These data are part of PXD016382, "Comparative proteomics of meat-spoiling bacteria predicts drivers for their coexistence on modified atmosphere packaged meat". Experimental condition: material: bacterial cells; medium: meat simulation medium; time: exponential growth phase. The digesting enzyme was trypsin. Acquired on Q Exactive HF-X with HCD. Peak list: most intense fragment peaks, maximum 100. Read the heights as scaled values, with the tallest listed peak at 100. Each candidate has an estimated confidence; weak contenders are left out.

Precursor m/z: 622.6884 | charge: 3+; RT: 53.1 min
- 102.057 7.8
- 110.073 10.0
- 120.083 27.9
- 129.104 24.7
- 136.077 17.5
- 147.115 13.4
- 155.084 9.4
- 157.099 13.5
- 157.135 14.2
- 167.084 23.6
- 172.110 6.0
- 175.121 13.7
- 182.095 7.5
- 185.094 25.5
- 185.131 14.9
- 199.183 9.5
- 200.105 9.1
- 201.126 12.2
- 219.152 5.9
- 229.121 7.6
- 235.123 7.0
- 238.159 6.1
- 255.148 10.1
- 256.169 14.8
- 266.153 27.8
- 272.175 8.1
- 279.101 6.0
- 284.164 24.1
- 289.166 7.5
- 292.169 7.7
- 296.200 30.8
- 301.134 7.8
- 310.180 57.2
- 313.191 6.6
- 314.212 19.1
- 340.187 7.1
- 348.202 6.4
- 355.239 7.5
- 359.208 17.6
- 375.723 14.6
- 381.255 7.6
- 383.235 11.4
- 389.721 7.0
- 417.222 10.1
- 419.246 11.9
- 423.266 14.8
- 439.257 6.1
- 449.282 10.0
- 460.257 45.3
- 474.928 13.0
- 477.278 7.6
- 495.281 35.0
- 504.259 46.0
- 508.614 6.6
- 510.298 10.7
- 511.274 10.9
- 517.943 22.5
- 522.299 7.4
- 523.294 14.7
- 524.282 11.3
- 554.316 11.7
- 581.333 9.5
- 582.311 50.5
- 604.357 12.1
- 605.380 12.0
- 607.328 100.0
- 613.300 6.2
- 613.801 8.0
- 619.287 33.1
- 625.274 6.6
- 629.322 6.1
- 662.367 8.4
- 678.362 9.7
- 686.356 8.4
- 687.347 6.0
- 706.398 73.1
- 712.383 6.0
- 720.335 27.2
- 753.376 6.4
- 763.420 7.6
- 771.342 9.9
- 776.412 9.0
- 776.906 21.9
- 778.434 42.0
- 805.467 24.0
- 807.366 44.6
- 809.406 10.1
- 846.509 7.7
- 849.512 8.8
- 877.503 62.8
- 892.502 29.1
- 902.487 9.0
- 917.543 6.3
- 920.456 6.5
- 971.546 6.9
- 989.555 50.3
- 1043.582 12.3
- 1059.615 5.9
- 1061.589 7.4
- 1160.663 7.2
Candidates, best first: {"APIHYPVVPSVVFTSPR": "99%"}
Molecular formula: C89H136N22O22
Monoisotopic mass: 1865.0200 Da
Organism: Leuconostoc gasicomitatum
Neutral mass: 1865.043 Da
Stretches of unproven order: A1-H4
Peak annotations: 175.121 = y1 | 272.175 = y2 | 359.208 = y3 | 460.257 = y4 | 607.328 = y5 | 706.398 = y6 | 805.467 = y7 | 892.502 = y8 | 989.555 = y9 | 495.281 = y9^2 | 419.246 = b4 | 582.311 = b5 | 340.187 = b6^2 | 778.434 = b7 | 389.721 = b7^2 | 877.503 = b8 | 439.257 = b8^2 | 1061.589 = b10 | 1160.663 = b11 | 255.148 = y2-NH3 | 971.546 = y9-H2O | 1043.582 = b10-H2O | 522.299 = b10-H2O^2 | 554.316 = a5 | 849.512 = a8 | 157.099 = internal-PS-CO | 167.084 = internal-PS-H2O | 185.094 = internal-PS | 266.153 = internal-VPS-H2O | 284.164 = internal-VPS | 296.200 = internal-PVV | 301.134 = internal-HY | 383.235 = internal-VVPS | 511.274 = internal-PIHY | 110.073 = imm. H | 120.083 = imm. F | 136.077 = imm. Y
Probably mixed in: QALIDYLKPHFNELSTDSQNR (4+, m/z 623.07): 200.105 = b2 | 289.166 = y2 | 313.191 = b3 | 504.259 = y4 | 619.287 = y5 | 720.335 = y6 | 807.366 = y7 | 920.456 = y8